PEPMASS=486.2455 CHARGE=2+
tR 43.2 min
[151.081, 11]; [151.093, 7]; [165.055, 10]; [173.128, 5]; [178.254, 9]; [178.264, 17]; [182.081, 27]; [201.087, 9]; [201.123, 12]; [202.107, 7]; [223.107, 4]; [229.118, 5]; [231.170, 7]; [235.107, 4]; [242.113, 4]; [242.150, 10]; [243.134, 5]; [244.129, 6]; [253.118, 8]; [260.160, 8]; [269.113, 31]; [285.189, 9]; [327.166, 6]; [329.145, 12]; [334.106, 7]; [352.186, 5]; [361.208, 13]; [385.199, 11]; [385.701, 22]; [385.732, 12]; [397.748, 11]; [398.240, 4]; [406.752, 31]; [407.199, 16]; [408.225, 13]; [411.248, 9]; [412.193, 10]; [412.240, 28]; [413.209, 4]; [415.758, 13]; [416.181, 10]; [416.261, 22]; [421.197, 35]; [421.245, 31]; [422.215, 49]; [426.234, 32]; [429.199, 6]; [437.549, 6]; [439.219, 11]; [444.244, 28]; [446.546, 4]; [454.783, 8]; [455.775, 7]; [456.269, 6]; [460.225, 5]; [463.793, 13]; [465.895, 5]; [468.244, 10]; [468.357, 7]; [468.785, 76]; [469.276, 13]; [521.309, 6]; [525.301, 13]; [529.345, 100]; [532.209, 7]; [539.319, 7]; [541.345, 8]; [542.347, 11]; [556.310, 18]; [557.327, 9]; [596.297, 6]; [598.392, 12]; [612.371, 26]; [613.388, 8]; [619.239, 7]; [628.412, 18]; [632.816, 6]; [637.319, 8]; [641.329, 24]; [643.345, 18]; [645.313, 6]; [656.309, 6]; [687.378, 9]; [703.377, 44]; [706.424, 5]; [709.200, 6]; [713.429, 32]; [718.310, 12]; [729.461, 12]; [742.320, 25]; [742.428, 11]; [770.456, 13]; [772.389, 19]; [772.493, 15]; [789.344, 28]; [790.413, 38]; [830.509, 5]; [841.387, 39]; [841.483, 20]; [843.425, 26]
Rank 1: GAAEKVFSY
Probability correct: 99%
Elemental formula: C45H66N10O14 | Monoisotopic mass: 970.4760 Da | Precursor mass error: +0.5 ppm | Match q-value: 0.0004 | Taxon: Homo sapiens
Fragment ions: 182.081 y1, 269.113 y2, 329.145 b4, 413.209 y7-H2O++, 416.181 y3, 422.215 y7++, 556.310 b6, 643.345 y5, 703.377 b7, 772.389 y6, 790.413 b8, 843.425 y7
Another precursor seems to contribute: GEM[Oxidation]PTSVAY, charge 2, m/z 485.71; its peaks: 253.118 y2, 334.106 b3, 352.186 y3, 439.219 y4, 532.209 b5, 619.239 b6, 637.319 y6, 718.310 b7, 789.344 b8

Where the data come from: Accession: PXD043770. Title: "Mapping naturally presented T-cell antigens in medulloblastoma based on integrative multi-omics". Source organism: Homo sapiens. Peptides analyzed as is, no protease digest. The measurements used Orbitrap Fusion Lumos as the mass spectrometer and CID for fragmentation.